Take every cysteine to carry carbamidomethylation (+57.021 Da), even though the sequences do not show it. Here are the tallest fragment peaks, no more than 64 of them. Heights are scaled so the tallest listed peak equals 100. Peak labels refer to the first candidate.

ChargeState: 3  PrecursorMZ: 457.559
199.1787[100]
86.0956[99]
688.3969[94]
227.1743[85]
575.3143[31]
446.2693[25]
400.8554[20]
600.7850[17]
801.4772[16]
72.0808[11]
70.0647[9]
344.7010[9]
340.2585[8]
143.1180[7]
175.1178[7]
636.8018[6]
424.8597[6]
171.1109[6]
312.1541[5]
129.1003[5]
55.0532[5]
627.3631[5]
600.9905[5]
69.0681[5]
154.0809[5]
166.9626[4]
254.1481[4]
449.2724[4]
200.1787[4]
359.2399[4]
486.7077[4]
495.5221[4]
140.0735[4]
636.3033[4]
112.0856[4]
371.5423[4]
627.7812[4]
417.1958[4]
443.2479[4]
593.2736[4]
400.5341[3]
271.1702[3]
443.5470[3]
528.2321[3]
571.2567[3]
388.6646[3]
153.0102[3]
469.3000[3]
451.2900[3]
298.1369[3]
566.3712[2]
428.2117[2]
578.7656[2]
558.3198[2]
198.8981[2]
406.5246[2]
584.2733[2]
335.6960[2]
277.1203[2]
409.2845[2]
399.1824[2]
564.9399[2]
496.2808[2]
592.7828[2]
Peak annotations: no assignments
Top hit: unassigned
Neutral mass: 1369.655 Da

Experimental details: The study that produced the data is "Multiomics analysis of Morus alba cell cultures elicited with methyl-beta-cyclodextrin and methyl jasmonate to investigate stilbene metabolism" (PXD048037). Sample species: Morus alba. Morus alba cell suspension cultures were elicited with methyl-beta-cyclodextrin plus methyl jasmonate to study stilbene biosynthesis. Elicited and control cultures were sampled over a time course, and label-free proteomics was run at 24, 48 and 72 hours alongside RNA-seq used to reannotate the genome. Recorded for this sample: material: suspension culture cells; extract: total protein, phenol extraction, tryptic digest. The enzyme used for digestion was trypsin. Instrument: 6550 iFunnel Q-TOF LC/MS (fragmentation by CID).